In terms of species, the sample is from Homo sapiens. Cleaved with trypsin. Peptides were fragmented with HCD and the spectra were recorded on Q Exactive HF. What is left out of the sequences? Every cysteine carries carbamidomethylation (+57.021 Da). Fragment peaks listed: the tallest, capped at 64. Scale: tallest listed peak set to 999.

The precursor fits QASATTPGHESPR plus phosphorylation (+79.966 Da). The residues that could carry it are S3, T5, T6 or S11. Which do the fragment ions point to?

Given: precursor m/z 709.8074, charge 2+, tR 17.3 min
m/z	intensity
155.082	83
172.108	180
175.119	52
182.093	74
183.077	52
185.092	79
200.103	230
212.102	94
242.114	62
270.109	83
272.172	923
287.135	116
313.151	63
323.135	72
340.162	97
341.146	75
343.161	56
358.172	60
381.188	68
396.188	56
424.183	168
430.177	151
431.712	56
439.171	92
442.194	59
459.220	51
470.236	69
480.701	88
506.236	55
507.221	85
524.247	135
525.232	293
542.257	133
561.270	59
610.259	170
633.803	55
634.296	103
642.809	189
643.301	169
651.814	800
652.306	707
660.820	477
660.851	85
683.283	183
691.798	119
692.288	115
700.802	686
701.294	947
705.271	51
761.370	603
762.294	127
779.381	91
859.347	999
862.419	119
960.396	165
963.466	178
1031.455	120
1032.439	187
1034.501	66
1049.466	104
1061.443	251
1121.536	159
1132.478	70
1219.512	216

It is S11, and not T6, that fits y7^2 at 430.177, y6 at 762.294 and y7 at 859.347. When tested against y7^2 at 430.177, y7 at 859.347 and y8 at 960.396, the placement at S11 holds and the placement at T5 does not. ion(s): y7 at 859.347, y8 at 960.396 and y9 at 1061.443 | fits: S11 | does not fit: S3. With the modification at S11, the peptide reads QASATTPGHES(ph)PR.

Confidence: 0.99
Identified fragments:
y1 +R: 175.119
y2 +P: 272.172
y3 +S(ph): 439.171
y5 +HE: 705.271
y6 +G: 762.294
y7 +P: 859.347
y7^2: 430.177
y8 +T: 960.396
y8^2: 480.701
y9 +T: 1061.443
y10 +A: 1132.478
y11 +S: 1219.512
y11^2: 610.259
b2 +QA: 200.103
b3 +S: 287.135
b4 +A: 358.172
b5 +T: 459.220
y4-98: 470.236
y7-98: 761.370
y7-98^2: 381.188
y8-98: 862.419
y8-98^2: 431.712
y9-98: 963.466
y10-98: 1034.501
y11-98: 1121.536
y11-98^2: 561.270
b2-18: 182.093
b2-17: 183.077
b3-17: 270.109
b4-18: 340.162
b4-17: 341.146
b5-17: 442.194
b6-18: 542.257
b11-98: 1049.466
b11-98^2: 525.232
a2: 172.108
prec-98^2: 660.820
prec-18^2: 700.802
prec-17^2: 701.294
int PG: 155.082